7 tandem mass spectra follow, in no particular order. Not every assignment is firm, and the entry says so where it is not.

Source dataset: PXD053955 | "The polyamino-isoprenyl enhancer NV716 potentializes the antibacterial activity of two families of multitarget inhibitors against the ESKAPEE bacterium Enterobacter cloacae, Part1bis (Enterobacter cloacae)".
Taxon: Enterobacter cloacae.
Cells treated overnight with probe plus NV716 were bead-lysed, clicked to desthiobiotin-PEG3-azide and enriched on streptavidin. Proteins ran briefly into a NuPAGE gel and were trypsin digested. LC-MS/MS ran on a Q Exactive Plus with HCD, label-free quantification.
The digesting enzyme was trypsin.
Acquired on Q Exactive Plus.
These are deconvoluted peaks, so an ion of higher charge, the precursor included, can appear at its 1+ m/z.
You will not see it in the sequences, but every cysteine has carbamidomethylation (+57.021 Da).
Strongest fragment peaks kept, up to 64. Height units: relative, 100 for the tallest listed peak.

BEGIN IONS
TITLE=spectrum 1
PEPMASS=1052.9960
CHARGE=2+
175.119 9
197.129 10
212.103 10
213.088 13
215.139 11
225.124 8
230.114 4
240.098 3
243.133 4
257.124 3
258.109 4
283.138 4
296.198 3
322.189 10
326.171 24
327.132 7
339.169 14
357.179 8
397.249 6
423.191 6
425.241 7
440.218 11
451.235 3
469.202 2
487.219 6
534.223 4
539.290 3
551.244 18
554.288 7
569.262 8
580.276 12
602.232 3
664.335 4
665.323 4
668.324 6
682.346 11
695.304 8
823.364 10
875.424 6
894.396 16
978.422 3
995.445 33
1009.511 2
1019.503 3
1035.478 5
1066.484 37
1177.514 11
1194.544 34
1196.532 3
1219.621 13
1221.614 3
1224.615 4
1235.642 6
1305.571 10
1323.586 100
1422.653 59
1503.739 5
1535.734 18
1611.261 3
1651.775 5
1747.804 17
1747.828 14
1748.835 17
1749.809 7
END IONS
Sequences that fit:
1) EINPDLVEQATAQDEEFR via the M+1 peak - very strong, 99%
Calculated mass: 2102.9756 Da | Order taken from the database: E1-I2, P4-D5
What each peak is:
* 175.119 = y1
* 322.189 = y2
* 451.235 = y3
* 580.276 = y4
* 695.304 = y5
* 823.364 = y6
* 894.396 = y7
* 995.445 = y8
* 1066.484 = y9
* 1194.544 = y10
* 1323.586 = y11
* 1422.653 = y12
* 1535.734 = y13
* 1747.804 = y15
* 243.133 = b2
* 357.179 = b3
* 569.262 = b5
* 682.346 = b6
* 978.422 = y8-NH3
* 1177.514 = y10-NH3
* 1305.571 = y11-H2O
* 225.124 = b2-H2O
* 339.169 = b3-H2O
* 551.244 = b5-H2O
* 664.335 = b6-H2O
* 665.323 = b6-NH3
* 215.139 = a2
* 212.103 = int. NP
* 213.088 = int. PD
* 230.114 = int. EQ-CO
* 240.098 = int. EQ-H2O
* 258.109 = int. EQ
* 326.171 = int. PDL
* 327.132 = int. NPD
* 425.241 = int. PDLV
* 440.218 = int. INPD
* 554.288 = int. PDLVE

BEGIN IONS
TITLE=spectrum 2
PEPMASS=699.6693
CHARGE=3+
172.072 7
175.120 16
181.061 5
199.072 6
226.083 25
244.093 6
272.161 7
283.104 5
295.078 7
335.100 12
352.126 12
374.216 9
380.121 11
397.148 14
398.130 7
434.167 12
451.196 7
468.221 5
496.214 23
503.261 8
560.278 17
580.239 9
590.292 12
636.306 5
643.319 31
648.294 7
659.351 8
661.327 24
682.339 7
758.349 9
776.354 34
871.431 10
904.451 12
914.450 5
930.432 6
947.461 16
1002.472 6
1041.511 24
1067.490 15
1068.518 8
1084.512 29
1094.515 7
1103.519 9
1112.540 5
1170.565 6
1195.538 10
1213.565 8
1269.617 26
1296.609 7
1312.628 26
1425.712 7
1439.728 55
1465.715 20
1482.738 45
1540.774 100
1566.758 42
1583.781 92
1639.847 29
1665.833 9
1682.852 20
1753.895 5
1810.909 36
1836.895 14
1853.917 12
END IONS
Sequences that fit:
1) ENGNVTGIVEHK[Carbamyl]DASEAQR - strong, 90%
Calculated mass: 2095.9883 Da | Precursor mass error: -1.0 ppm | Order taken from the database: E1-N2, G3-N4, A17-Q18
What each peak is:
* 175.120 = y1
* 374.216 = y3
* 503.261 = y4
* 590.292 = y5
* 661.327 = y6
* 776.354 = y7
* 947.461 = y8
* 1084.512 = y9
* 1213.565 = y10
* 1312.628 = y11
* 1425.712 = y12
* 1482.738 = y13
* 1583.781 = y14
* 1682.852 = y15
* 1853.917 = y17
* 244.093 = b2
* 643.319 = y6-H2O
* 758.349 = y7-H2O
* 930.432 = y8-NH3
* 1067.490 = y9-NH3
* 1195.538 = y10-H2O
* 1465.715 = y13-NH3
* 1566.758 = y14-NH3
* 1665.833 = y15-NH3
* 1836.895 = y17-NH3
* 226.083 = b2-H2O
* 283.104 = b3-H2O
* 397.148 = b4-H2O
* 398.130 = b4-NH3
* 496.214 = b5-H2O
* 172.072 = int. NG
* 272.161 = int. TGI

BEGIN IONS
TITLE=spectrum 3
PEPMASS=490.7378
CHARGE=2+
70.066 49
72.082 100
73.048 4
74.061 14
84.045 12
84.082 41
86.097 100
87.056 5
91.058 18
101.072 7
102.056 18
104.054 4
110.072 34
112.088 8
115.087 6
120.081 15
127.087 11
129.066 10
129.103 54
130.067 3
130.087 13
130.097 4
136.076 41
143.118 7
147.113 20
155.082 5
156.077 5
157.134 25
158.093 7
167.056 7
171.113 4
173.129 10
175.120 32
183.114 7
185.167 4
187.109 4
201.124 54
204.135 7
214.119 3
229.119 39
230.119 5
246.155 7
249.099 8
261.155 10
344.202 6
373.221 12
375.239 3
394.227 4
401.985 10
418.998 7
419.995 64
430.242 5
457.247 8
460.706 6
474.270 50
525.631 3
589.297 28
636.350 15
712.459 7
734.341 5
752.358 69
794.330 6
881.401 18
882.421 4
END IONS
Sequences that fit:
1) VEYDTPTR - very strong, 99%
Calculated mass: 979.4611 Da | Precursor mass error: -0.0 ppm | Order taken from the database: P6-T7
What each peak is:
* 175.120 = y1
* 373.221 = y3
* 474.270 = y4
* 589.297 = y5
* 752.358 = y6
* 881.401 = y7
* 229.119 = b2
* 158.093 = y1-NH3
* 457.247 = y4-NH3
* 734.341 = y6-H2O
* 201.124 = a2
* 70.066 = Imm-P
* 72.082 = Imm-V
* 74.061 = Imm-T
* 84.045 = Imm-E-H2O
* 102.056 = Imm-E
* 112.088 = Imm-R-NH3
* 136.076 = Imm-Y

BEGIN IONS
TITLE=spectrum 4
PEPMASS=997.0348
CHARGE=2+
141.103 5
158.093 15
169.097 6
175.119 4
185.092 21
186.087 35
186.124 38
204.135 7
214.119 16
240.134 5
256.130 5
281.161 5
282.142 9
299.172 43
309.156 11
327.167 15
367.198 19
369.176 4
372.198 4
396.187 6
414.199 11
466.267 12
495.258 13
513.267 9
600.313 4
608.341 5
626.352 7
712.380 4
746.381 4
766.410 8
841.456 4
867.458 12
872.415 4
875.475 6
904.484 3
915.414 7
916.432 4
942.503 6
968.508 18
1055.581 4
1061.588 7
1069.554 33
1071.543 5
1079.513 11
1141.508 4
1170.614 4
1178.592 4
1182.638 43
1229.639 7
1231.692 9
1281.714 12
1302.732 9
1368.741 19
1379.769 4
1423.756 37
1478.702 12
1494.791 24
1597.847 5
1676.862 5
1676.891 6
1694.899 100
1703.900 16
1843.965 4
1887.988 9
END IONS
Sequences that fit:
1) NAIPTQSVLTTTSNVVYGK - moderate, 75%
2) none of these - very weak, 25%
What each peak is:
* 204.135 = y2
* 367.198 = y3
* 466.267 = y4
* 766.410 = y7
* 867.458 = y8
* 968.508 = y9
* 1069.554 = y10
* 1182.638 = y11
* 1281.714 = y12
* 1368.741 = y13
* 1597.847 = y15
* 1694.899 = y16
* 186.087 = b2
* 299.172 = b3
* 186.124 = y2-H2O
* 1676.891 = y16-H2O
* 281.161 = b3-H2O
* 282.142 = b3-NH3
* 158.093 = a2
* 214.119 = int. NV
* 309.156 = int. PTQ-H2O
* 327.167 = int. PTQ
* 414.199 = int. PTQS
* 513.267 = int. PTQSV
* 626.352 = int. PTQSVL

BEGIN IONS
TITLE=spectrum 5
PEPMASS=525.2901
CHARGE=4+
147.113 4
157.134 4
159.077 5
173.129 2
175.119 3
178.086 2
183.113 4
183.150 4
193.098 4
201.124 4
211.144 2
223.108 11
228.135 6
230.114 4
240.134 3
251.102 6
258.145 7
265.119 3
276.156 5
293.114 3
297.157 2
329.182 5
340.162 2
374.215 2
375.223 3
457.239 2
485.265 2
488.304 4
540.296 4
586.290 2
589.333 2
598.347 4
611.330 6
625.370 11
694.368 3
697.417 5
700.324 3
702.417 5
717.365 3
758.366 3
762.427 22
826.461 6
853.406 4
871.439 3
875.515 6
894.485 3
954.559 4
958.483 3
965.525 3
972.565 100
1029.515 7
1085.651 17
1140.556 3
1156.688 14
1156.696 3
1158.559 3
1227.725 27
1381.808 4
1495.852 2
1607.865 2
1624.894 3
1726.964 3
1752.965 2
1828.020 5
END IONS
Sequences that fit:
1) AGVTGAENK[Carbamyl]AALPLHHLVEK - strong, 90%
Calculated mass: 2097.1331 Da | Precursor mass error: -0.9 ppm | Order taken from the database: A1-V3, G5-A6
What each peak is:
* 147.113 = y1
* 276.156 = y2
* 375.223 = y3
* 488.304 = y4
* 625.370 = y5
* 762.427 = y6
* 875.515 = y7
* 972.565 = y8
* 1085.651 = y9
* 1156.688 = y10
* 1227.725 = y11
* 228.135 = b3
* 329.182 = b4
* 457.239 = b6
* 586.290 = b7
* 700.324 = b8
* 871.439 = b9
* 258.145 = y2-H2O
* 954.559 = y8-H2O
* 1381.808 = y12-NH3
* 1495.852 = y13-NH3
* 1624.894 = y14-NH3
* 1752.965 = y16-NH3
* 159.077 = int. TG
* 173.129 = int. VT-CO
* 183.113 = int. VT-H2O
* 183.150 = int. LP-CO
* 201.124 = int. VT
* 211.144 = int. LP
* 230.114 = int. TGA
* 485.265 = int. PLHH
* 598.347 = int. PLHHL
* 697.417 = int. PLHHLV

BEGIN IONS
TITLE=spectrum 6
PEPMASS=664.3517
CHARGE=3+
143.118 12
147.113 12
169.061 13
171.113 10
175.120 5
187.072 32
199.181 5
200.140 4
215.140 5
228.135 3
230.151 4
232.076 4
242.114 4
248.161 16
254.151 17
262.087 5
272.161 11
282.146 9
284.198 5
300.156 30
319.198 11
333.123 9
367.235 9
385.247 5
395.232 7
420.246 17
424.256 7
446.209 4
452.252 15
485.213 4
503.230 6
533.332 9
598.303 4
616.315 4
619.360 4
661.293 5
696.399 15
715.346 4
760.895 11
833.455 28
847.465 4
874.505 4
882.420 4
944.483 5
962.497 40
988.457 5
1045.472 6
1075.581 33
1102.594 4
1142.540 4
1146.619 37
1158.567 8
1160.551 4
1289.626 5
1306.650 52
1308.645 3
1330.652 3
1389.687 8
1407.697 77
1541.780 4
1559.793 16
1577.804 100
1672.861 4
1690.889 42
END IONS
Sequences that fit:
1) EGILGLTCAIEHYLTATK via the M+1 peak - very strong, 99%
Calculated mass: 1989.0241 Da | Order taken from the database: E1-G2
What each peak is:
* 147.113 = y1
* 248.161 = y2
* 319.198 = y3
* 420.246 = y4
* 533.332 = y5
* 696.399 = y6
* 833.455 = y7
* 962.497 = y8
* 1075.581 = y9
* 1146.619 = y10
* 1306.650 = y11
* 1407.697 = y12
* 760.895 = y13^2+
* 1577.804 = y14
* 1690.889 = y15
* 187.072 = b2
* 300.156 = b3
* 230.151 = y2-H2O
* 944.483 = y8-H2O
* 1289.626 = y11-NH3
* 1389.687 = y12-H2O
* 1559.793 = y14-H2O
* 169.061 = b2-H2O
* 282.146 = b3-H2O
* 395.232 = b4-H2O
* 452.252 = b5-H2O
* 272.161 = a3
* 143.118 = int. GI-CO
* 171.113 = int. GI
* 215.140 = int. LT
* 232.076 = int. CA
* 262.087 = int. TC
* 284.198 = int. GIL
* 333.123 = int. TCA
* 385.247 = int. LGLT
* 446.209 = int. LTCA

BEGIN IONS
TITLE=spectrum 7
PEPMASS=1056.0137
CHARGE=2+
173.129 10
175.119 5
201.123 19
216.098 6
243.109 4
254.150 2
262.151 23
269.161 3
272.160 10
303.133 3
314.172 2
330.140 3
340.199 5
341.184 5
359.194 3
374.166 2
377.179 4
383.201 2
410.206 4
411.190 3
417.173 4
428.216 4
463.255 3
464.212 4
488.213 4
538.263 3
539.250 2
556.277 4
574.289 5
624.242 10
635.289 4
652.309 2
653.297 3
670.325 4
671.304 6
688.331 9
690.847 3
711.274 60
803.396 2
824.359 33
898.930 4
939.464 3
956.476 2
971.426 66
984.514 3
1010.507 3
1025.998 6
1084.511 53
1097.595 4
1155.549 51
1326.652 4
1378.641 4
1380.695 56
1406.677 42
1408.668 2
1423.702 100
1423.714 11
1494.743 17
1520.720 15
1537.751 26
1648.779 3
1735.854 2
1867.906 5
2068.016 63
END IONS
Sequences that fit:
1) SLASSQNPK[Carbamyl]ALFISCSDSR - strong, 90%
Calculated mass: 2110.0113 Da | Precursor mass error: +0.7 ppm | Order taken from the database: S1-L2, S5-Q6
What each peak is:
* 175.119 = y1
* 262.151 = y2
* 377.179 = y3
* 464.212 = y4
* 624.242 = y5
* 711.274 = y6
* 824.359 = y7
* 971.426 = y8
* 1084.511 = y9
* 1155.549 = y10
* 1326.652 = y11
* 1423.702 = y12
* 1537.751 = y13
* 201.123 = b2
* 272.160 = b3
* 359.194 = b4
* 574.289 = b6
* 688.331 = b7
* 956.476 = b9
* 1406.677 = y12-NH3
* 1520.720 = y13-NH3
* 1648.779 = y14-NH3
* 254.150 = b3-H2O
* 341.184 = b4-H2O
* 428.216 = b5-H2O
* 556.277 = b6-H2O
* 671.304 = b7-NH3
* 939.464 = b9-NH3
* 173.129 = a2
* 216.098 = int. SQ
* 243.109 = int. QN
* 269.161 = int. PK[Carbamyl]
* 303.133 = int. SSQ
* 330.140 = int. SQN
* 340.199 = int. PK[Carbamyl]A
* 374.166 = int. ASSQ
* 417.173 = int. SSQN